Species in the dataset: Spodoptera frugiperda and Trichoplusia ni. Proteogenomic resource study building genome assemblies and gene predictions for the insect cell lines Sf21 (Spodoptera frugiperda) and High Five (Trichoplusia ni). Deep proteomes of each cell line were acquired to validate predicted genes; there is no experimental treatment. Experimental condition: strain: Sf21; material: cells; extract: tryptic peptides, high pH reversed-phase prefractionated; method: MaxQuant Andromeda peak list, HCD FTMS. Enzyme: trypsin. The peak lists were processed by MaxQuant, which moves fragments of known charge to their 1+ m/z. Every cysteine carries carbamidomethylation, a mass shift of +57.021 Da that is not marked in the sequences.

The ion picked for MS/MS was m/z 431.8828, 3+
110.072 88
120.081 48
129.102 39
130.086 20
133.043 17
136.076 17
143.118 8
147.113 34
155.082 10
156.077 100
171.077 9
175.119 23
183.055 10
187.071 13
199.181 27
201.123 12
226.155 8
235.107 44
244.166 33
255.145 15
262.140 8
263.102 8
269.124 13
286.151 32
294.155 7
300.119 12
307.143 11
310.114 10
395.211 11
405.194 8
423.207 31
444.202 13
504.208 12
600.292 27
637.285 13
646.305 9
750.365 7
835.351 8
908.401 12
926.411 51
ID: ERHPGSFDIVH (prob. 0.99)
Mods: none
Calculated monoisotopic mass: 1292.6262 Da
Backbone bonds with an ion: 5 of 10
Neutral mass: 1292.627 Da
Cleavage: one end was not made by the enzyme
Residues the ladder does not order: E1-R2, P4-D8
Peak assignments:
110.072 → imm H
120.081 → imm F
155.082 → internal PG
156.077 → y1
235.107 → internal SF
255.145 → y2
263.102 → internal FD
269.124 → b2-NH3
286.151 → b2
395.211 → a3
405.194 → b3-H2O
423.207 → b3
504.208 → internal PGSFD
646.305 → b6-H2O
908.401 → b8-H2O
926.411 → b8